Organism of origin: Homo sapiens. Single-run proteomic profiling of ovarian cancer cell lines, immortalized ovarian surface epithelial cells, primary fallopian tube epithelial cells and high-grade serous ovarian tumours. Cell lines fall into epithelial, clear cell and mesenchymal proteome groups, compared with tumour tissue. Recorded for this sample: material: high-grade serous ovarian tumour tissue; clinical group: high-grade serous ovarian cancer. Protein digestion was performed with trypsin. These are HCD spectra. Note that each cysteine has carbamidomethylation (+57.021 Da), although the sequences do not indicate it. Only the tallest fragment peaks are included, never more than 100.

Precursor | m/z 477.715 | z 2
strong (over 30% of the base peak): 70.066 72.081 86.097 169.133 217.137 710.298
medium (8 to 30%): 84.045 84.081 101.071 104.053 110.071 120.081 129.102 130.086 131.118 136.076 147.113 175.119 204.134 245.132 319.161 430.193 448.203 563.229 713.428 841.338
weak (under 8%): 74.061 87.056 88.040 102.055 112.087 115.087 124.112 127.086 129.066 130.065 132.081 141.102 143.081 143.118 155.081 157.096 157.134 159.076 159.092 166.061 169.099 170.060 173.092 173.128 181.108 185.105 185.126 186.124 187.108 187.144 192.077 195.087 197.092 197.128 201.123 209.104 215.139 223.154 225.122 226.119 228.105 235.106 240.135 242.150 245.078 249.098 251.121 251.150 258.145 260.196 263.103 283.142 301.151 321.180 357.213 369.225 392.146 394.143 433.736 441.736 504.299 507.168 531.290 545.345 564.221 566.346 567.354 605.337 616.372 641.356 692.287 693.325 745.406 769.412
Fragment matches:
147.11 y1
204.13 y2
319.16 y3
448.20 y4
563.23 y5
710.30 y6
841.34 y7
245.13 b2
129.10 y1-H2O
130.09 y1-NH3
186.12 y2-H2O
187.11 y2-NH3
301.15 y3-H2O
430.19 y4-H2O
692.29 y6-H2O
217.14 a2
235.11 internal FD-CO
245.08 internal DE
263.10 internal FD
392.15 internal FDE
394.14 internal MFD
507.17 internal FDEN[+0.9840]
84.05 immonium E-H2O
84.08 immonium K-NH3
86.10 immonium L/I
88.04 immonium D
102.06 immonium E
104.05 immonium M
120.08 immonium F
Shortlist:
1) LMFDEN[+0.9840]GK [0.99]
Formula: C41H63N9O15S
Protein: Translation initiation factor IF-2, mitochondrial (MTIF2, P46199)
Residues: 398-405
Organism: Homo sapiens
Measured neutral mass: 953.415 Da